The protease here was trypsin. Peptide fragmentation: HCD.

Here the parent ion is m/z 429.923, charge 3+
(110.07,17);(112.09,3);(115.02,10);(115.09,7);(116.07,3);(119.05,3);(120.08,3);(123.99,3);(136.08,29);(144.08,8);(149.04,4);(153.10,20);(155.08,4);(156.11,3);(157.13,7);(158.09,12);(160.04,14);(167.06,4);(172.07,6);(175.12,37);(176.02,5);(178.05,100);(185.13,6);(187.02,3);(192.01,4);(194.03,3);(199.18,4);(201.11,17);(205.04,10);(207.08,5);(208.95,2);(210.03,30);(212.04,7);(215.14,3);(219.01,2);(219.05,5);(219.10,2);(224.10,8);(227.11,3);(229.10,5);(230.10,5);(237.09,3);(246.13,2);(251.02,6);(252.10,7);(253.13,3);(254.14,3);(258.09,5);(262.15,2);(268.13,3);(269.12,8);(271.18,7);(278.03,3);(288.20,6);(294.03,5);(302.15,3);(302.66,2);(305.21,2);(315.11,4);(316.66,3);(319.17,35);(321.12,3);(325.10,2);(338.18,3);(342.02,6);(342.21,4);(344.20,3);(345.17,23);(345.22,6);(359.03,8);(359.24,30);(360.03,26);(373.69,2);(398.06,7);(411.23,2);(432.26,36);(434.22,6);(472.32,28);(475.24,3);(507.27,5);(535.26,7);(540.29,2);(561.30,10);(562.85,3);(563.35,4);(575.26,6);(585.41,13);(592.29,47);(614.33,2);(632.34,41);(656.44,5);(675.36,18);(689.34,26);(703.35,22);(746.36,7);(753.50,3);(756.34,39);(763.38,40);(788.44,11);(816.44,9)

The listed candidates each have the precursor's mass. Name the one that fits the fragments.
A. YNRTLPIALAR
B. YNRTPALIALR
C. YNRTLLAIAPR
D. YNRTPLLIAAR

B: YNRTPALIALR. Series b and y, matched ions: 7 for A, 14 for B, 6 for C and 8 for D.

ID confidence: confident, 99%
Ion assignments: 112.09: immonium R-NH3 | 136.08: immonium Y | 158.09: y(1)-NH3 | 175.12: y(1) | 268.13: b(4)(2+) | 271.18: y(2)-NH3 | 288.20: y(2) | 316.66: b(5)(2+) | 342.21: y(3)-NH3 | 359.24: y(3) | 434.22: b(3) | 472.32: y(4) | 507.27: a(4) | 535.26: b(4) | 562.85: y(10)(2+) | 563.35: y(10)(2+) iso1 | 585.41: y(5) | 656.44: y(6) | 675.36: a(6) | 703.35: b(6) | 753.50: y(7) | 788.44: a(7) | 816.44: b(7)